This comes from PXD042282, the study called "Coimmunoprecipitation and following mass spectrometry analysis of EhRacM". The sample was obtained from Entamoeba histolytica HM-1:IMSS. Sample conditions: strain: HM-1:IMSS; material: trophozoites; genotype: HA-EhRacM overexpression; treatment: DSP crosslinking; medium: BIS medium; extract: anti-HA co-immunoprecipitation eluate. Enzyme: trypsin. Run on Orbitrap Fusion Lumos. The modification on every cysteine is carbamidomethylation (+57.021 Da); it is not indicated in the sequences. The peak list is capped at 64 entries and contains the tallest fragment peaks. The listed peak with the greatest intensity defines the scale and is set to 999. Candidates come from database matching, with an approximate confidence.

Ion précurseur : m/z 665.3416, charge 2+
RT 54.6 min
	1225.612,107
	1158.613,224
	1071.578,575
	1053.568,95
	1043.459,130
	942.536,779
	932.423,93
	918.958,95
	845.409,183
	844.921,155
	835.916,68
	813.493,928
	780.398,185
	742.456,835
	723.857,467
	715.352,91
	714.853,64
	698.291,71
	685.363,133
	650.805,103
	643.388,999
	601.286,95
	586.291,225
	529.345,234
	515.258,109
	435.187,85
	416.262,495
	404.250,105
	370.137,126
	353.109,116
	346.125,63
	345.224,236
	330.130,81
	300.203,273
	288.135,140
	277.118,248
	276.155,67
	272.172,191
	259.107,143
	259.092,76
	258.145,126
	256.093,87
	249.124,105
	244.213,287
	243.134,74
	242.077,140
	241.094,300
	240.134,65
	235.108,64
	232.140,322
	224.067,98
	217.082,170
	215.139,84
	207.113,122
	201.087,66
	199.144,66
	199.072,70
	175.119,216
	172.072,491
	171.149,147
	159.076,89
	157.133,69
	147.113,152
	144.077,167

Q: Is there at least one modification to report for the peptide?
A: No, none to report.

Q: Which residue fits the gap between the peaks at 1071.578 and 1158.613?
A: The distance between the peaks is 87.035, which fits the residue mass of serine (S), 87.032.

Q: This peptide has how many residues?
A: A total of 13 residues.

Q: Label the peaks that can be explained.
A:
175.12 y1
232.14 y2
345.22 y3
416.26 y4
529.35 y5
643.39 y6
742.46 y7
813.49 y8
942.54 y9
1071.58 y10
1158.61 y11
172.07 b2
259.11 b3
1053.57 y10-H2O
241.09 b3-H2O
242.08 b3-NH3
370.14 b4-H2O
144.08 a2
199.07 SE-H2O internal
201.09 EA internal
217.08 SE internal
259.09 EE internal
330.13 EEA internal
346.13 SEE internal

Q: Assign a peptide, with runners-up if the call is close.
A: NGSEEAVNIALGR (very strong, 99%)

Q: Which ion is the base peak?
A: m/z 643.388, ion y6, the last 6 residues (NIALGR), charge 1+.